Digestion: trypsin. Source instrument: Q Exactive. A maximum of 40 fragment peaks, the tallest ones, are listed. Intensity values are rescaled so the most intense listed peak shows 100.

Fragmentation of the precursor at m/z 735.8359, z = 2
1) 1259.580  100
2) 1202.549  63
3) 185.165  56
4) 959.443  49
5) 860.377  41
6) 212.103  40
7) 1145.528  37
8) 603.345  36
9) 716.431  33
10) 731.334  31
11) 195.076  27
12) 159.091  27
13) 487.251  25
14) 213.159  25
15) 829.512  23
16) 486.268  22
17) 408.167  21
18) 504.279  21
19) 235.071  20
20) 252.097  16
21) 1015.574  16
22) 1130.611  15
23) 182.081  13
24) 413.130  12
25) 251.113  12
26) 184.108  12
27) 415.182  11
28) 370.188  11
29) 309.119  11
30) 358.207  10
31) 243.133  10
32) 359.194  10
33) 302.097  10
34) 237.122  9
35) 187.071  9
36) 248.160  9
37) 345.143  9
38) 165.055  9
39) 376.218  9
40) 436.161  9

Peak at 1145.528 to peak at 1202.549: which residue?
With a residue mass of 57.021, glycine (G) matches the gap of 57.021.

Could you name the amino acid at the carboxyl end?
Tyrosine (Y)

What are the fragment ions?
182.081 -> y1, 345.143 -> y2, 731.334 -> y5, 860.377 -> y6, 959.443 -> y7, 1145.528 -> y8, 1202.549 -> y9, 1259.580 -> y10, 212.103 -> b2, 195.076 -> b2-NH3, 251.113 -> b3-H2O, 252.097 -> b3-NH3, 309.119 -> b4-NH3, 184.108 -> a2, 159.091 -> imm W

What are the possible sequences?
NPGGWVERETYY 0.99
Another precursor seems to contribute: VLEDGELLVQQTK, charge 2, m/z 736.40; its peaks: 213.159 -> b2, 248.160 -> y2, 376.218 -> y3, 504.279 -> y4, 603.345 -> y5, 716.431 -> y6, 829.512 -> y7, 1015.574 -> y9, 1130.611 -> y10